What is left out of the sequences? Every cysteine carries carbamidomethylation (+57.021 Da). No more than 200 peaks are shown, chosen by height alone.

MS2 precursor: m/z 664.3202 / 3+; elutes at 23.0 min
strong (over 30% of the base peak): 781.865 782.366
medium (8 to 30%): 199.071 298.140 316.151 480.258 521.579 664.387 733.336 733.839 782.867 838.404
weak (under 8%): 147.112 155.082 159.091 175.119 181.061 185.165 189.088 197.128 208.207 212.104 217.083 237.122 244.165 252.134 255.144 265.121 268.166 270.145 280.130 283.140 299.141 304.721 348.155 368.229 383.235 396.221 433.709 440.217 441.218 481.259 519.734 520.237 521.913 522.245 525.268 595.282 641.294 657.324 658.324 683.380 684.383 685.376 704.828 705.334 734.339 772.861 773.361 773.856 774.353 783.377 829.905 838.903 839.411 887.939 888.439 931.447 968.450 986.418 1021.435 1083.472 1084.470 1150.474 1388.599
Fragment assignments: {"175.119": "y1", "480.258": "y4", "595.282": "y5", "298.140": "y5^2+", "433.709": "y7^2+", "519.734": "y9^2+", "704.828": "y13^2+", "733.336": "y14^2+", "781.865": "y15^2+", "838.404": "y16^2+", "887.939": "y17^2+", "931.447": "y18^2+", "217.083": "b2", "316.151": "b3", "1021.435": "y9-NH3", "1150.474": "y10-NH3", "772.861": "y15-H2O^2+", "773.361": "y15-NH3^2+", "829.905": "y16-NH3^2+", "199.071": "b2-H2O", "189.088": "a2", "155.082": "internal PG", "212.104": "internal PGG", "268.166": "internal LPG", "283.140": "internal PGGA", "525.268": "internal PGGAIE", "481.259": "y4 iso1", "520.237": "y9^2+ iso1", "705.334": "y13^2+ iso1", "733.839": "y14^2+ iso1", "734.339": "y14^2+ iso2", "773.856": "y15-NH3^2+ iso1", "774.353": "y15-NH3^2+ iso2", "782.366": "y15^2+ iso1", "782.867": "y15^2+ iso2", "838.903": "y16^2+ iso1", "839.411": "y16^2+ iso2", "888.439": "y17^2+ iso1"}
Peptide candidates:
  ESVLPGGAIEGDRDDYAAR 0.99
Elemental formula: C83H131N25O32
Share of listed intensity explained: 77%
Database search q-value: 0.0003
Observed mass: 1989.939 Da
Order taken from the database: G7-E10, G11-D12, R13-D14, Y16-A18

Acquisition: Digestion enzyme: trypsin. Acquisition details: instrument Q Exactive, fragmentation HCD.